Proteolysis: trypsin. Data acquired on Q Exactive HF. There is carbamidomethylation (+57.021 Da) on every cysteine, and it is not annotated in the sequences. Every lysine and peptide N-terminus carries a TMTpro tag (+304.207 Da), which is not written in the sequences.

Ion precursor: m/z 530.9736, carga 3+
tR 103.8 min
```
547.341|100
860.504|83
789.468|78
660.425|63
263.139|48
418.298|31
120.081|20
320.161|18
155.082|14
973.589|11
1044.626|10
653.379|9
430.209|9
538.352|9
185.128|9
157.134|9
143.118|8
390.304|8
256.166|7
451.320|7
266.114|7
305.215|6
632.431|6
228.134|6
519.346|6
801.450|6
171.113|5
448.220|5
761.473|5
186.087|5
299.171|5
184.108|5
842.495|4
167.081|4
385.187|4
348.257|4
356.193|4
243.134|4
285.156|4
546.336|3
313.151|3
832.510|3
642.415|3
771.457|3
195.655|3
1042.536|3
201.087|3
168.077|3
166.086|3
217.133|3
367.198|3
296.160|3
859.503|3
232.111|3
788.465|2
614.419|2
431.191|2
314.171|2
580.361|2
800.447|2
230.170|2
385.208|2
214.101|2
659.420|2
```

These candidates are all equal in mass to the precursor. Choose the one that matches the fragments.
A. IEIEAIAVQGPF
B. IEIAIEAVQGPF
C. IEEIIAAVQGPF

A, i.e. IEIEAIAVQGPF. For the b and y ions, the match counts are 11 for A, 9 for B and 9 for C.

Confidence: confident, 99%
Fragment matches: 166.086 = y1; 263.139 = y2; 320.161 = y3; 448.220 = y4; 418.298 = b1; 547.341 = b2; 660.425 = b3; 789.468 = b4; 860.504 = b5; 973.589 = b6; 1044.626 = b7; 430.209 = y4-H2O; 431.191 = y4-NH3; 642.415 = b3-H2O; 771.457 = b4-H2O; 842.495 = b5-H2O; 390.304 = a1; 519.346 = a2; 632.431 = a3; 761.473 = a4; 832.510 = a5; 143.118 = int. AV-CO; 155.082 = int. GP; 157.134 = int. AI-CO; 171.113 = int. AV; 185.128 = int. AI; 186.087 = int. QG; 201.087 = int. EA; 228.134 = int. VQ; 243.134 = int. EI; 256.166 = int. AIA; 285.156 = int. VQG; 296.160 = int. IEA-H2O; 299.171 = int. AVQ; 314.171 = int. IEA; 356.193 = int. AVQG; 385.208 = int. EAIA; 120.081 = imm. F; 305.215 = cleaved tag